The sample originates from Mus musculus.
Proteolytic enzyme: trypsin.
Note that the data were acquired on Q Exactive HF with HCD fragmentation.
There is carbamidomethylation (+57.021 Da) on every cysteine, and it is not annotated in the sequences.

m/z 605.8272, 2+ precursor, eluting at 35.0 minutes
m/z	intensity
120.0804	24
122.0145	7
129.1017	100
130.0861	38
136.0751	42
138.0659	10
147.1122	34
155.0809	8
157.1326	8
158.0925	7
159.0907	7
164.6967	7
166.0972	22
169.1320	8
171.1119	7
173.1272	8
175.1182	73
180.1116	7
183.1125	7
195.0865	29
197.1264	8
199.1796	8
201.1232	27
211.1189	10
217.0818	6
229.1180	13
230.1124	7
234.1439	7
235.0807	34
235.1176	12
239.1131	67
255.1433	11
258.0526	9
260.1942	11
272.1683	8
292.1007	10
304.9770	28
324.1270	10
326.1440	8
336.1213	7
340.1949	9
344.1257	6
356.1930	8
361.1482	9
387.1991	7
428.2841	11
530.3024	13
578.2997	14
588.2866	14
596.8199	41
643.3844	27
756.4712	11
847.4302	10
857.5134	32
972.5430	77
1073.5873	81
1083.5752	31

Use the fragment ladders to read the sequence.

Precursor m/z 605.8272 at 2+ works out to 1209.640 Da neutral mass.

y series (read from the C-terminus; start 19.018, water plus a proton):
y1 175.1182: +156.1004 = R
y 530.3024: +355.1842 = an open gap
y 643.3844: +113.0820 = L/I
y 756.4712: +113.0868 = L/I
y 857.5134: +101.0422 = T
y 972.5430: +115.0296 = D
y 1073.5873: +101.0443 = T
What remains between the final y ion and the whole peptide (MH+)? 137.06 = H

These singly charged ions give only part of the sequence: HTDTLL[355.1842 Da]R. L = Leu or Ile.

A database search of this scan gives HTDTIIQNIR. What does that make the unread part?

Gap 355.1842 -> QNI (355.186)
Total: 1209.647 Da calculated, 1209.640 Da from the precursor.

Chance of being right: 0.99
Labelled peaks:
175.12: y1
530.30: y4
643.38: y5
756.47: y6
857.51: y7
972.54: y8
1073.59: y9
239.11: b2
158.09: y1-NH3
211.12: a2
326.14: a3
596.82: parent-H2O 2+
356.19: internal IQN